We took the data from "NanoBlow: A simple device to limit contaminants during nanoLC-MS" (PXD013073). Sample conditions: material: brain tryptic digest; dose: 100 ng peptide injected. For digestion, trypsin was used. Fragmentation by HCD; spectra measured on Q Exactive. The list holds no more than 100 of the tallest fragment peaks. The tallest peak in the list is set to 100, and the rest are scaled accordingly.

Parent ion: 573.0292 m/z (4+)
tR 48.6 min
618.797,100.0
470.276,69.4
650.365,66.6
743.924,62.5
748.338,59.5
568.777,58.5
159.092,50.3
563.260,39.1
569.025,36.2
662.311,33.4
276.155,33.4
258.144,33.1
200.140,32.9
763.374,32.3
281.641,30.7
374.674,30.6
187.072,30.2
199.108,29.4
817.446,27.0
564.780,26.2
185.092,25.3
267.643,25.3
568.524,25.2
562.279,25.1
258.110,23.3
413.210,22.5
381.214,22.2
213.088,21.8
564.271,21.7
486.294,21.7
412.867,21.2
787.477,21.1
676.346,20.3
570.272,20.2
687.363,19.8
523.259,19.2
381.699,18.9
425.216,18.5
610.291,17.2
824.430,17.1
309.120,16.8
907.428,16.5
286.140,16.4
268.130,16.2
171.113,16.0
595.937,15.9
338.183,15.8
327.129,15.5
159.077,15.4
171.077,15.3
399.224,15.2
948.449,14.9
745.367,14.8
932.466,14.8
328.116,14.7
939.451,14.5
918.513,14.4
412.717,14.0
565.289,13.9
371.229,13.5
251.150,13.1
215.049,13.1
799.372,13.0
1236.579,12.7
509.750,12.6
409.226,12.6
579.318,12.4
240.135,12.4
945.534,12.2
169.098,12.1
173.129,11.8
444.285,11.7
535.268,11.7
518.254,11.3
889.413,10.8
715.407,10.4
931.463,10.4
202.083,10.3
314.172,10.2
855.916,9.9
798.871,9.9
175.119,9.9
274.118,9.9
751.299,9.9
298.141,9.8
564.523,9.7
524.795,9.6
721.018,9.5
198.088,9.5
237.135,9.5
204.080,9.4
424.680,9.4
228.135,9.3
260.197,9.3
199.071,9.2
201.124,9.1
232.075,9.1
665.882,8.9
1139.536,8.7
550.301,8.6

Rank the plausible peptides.
QSQVHLSWSPAEDHNSPIEK - 99%

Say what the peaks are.
276.155 y2
486.294 y4
687.363 y6
824.430 y7
412.717 y7²⁺
939.451 y8
1139.536 y10
570.272 y10²⁺
1236.579 y11
618.797 y11²⁺
412.867 y11³⁺
662.311 y12²⁺
798.871 y14²⁺
721.018 y19³⁺
258.144 y2-H2O
371.229 y3-H2O
610.291 y11-NH3²⁺
198.088 b2-H2O
199.071 b2-NH3
327.129 b3-NH3
425.216 b4-H2O
562.279 b5-H2O
563.260 b5-NH3
281.641 b5-H2O²⁺
676.346 b6-NH3
338.183 b6-H2O²⁺
763.374 b7-NH3
381.699 b7-H2O²⁺
518.254 b9-H2O²⁺
568.524 precursor-H2O⁴⁺
568.777 precursor-NH3⁴⁺
298.141 int(PAE)
159.092 immonium W
569.025 precursor-NH3⁴⁺ 13C
799.372 y14²⁺ 13C

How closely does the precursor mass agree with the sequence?
Computed m/z 573.0278, giving +2.4 ppm error.

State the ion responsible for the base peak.
m/z 618.797 is identified as y11²⁺, representing the last 11 residues (PAEDHNSPIEK), charge 2+.

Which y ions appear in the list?
y2, y4, y6, y7, y8, y10, y11, y12, y14 and y19.

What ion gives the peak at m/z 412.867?
The peak at m/z 412.867 comes from y11³⁺, that is, the last 11 residues (PAEDHNSPIEK), charge 3+.